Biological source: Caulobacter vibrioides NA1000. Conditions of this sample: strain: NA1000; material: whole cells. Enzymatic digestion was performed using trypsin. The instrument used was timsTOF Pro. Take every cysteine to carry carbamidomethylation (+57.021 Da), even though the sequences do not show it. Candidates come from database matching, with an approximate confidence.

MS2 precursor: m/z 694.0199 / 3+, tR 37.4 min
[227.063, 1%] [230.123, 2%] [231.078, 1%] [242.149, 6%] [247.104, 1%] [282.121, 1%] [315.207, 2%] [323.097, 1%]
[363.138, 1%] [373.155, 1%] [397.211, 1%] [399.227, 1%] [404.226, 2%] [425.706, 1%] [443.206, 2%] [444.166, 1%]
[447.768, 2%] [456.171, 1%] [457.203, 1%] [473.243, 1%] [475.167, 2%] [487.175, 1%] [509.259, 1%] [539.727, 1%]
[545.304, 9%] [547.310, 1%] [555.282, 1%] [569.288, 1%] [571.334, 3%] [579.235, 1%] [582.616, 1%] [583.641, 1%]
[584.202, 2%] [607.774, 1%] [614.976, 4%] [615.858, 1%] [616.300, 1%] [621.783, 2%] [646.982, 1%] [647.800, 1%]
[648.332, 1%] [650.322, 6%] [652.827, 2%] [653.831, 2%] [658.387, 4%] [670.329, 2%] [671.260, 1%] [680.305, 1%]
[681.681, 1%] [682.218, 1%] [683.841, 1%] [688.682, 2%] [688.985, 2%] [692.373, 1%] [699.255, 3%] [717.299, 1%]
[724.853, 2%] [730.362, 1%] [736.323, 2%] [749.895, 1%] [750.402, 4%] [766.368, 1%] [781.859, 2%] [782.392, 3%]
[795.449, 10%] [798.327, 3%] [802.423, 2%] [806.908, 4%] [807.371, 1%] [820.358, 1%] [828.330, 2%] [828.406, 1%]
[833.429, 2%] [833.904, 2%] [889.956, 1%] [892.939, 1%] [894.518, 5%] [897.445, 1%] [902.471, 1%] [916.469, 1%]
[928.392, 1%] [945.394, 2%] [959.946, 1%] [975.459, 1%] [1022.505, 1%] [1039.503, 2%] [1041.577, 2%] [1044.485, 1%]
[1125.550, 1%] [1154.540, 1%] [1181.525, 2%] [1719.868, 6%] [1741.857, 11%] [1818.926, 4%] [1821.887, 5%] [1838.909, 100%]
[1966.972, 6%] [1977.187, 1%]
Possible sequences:
* IQPEDGGQDVFVHIAAVER (prob. 0.99)
Mods: none | Formula: C91H142N26O30 | Monoisotopic mass: 2079.0385 Da | Precursor mass error: -0.3 ppm | Neutral mass: 2079.038 Da
Peak labels:
1838.909 y17
1741.857 y16
795.449 y7
545.304 y5
242.149 b2
1966.972 y18
894.518 y8
1821.887 y17-NH3
806.908 y15++
658.387 y6
1041.577 y9
447.768 y8++
807.371 b8-H2O
975.459 y18-NH3++
456.171 int. PEDGG
692.373 y12++